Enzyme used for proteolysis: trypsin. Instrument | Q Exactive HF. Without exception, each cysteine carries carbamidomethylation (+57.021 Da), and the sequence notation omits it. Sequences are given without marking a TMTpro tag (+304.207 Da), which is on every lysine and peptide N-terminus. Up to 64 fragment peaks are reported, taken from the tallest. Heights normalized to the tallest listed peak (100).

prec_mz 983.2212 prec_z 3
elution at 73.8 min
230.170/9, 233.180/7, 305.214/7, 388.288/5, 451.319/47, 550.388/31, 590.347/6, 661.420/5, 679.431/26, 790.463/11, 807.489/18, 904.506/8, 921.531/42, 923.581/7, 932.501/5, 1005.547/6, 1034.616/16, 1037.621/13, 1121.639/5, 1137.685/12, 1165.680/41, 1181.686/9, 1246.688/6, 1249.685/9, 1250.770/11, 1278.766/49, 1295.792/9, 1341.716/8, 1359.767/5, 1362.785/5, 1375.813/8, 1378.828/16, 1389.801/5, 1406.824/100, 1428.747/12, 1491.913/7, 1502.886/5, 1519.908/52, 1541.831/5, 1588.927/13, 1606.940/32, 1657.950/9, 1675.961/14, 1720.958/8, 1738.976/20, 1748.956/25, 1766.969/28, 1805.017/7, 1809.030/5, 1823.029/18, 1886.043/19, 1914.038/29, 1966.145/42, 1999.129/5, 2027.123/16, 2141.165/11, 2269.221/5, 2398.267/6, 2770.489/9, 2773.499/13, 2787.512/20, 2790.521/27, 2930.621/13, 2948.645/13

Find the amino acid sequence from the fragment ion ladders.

The precursor's neutral mass is 2946.642 Da, given m/z 983.2212 and charge 3+.

y ions, from the C-terminus, starting at water plus a proton (19.018):
y1 451.319: +432.301 = K(+304.21)
y2 550.388: +99.069 = V
y3 679.431: +129.043 = E
y4 807.489: +128.058 = Q
y5 921.531: +114.042 = N
y6 1034.616: +113.085 = L/I
y7 1181.686: +147.070 = F
y8 1341.716: +160.030 = C(+57.02)
y9 1428.747: +87.031 = S
y10 1541.831: +113.084 = L/I
From: last y ion; to: whole peptide (MH+); difference: 1405.82 = an unassigned stretch

From a start of one proton (1.007), the b ions read from the N-terminal end:
b? 923.581: +922.574 = possibly K(+304.21) + W, after taking off the terminal +304.21
b? 1037.621: +114.040 = N
b? 1165.680: +128.059 = Q
b? 1278.766: +113.086 = L/I
b? 1406.824: +128.058 = Q
b? 1519.908: +113.084 = L/I
b? 1606.940: +87.032 = S
b? 1766.969: +160.029 = C(+57.02)
b? 1914.038: +147.069 = F
b? 2027.123: +113.085 = L/I
b? 2141.165: +114.042 = N
b? 2269.221: +128.056 = Q
b? 2398.267: +129.046 = E
From the final b ion to the whole peptide (MH+ minus water): 531.37 = possibly K(+304.21) + V

From these steps alone: (922.574 Da)NQLQLSCFLNQEVK. L = Leu or Ile.

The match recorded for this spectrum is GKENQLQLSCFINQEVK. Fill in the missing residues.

Gap 922.574 -> (tmtpro)-GK(tmtpro)E (922.573)
Its calculated mass is 2946.642 Da, and the precursor gives 2946.642.

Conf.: 0.99
Interpreted peaks: 1406.824 b7, 1519.908 b8, 1278.766 b6, 451.319 y1, 921.531 y5, 1165.680 b5, 1606.940 b9, 550.388 y2, 1914.038 b11, 1766.969 b10, 679.431 y3, 1748.956 b10-18, 1738.976 a10, 1886.043 a11, 807.489 y4, 1378.828 a7, 1034.616 y6, 2027.123 b12, 1588.927 b9-18, 1037.621 b4, 1137.685 a5, 1428.747 y9, 1250.770 a6, 2141.165 b13, 790.463 y4-17, 1181.686 y7, 904.506 y5-17, 1341.716 y8, 305.214 cleaved tag, 1491.913 a8, 923.581 b3, 2398.267 b15, 1005.547 b12-17^2, 1389.801 b7-17, 1541.831 y10, 2269.221 b14, 661.420 y3-18, 1502.886 b8-17, 1999.129 a12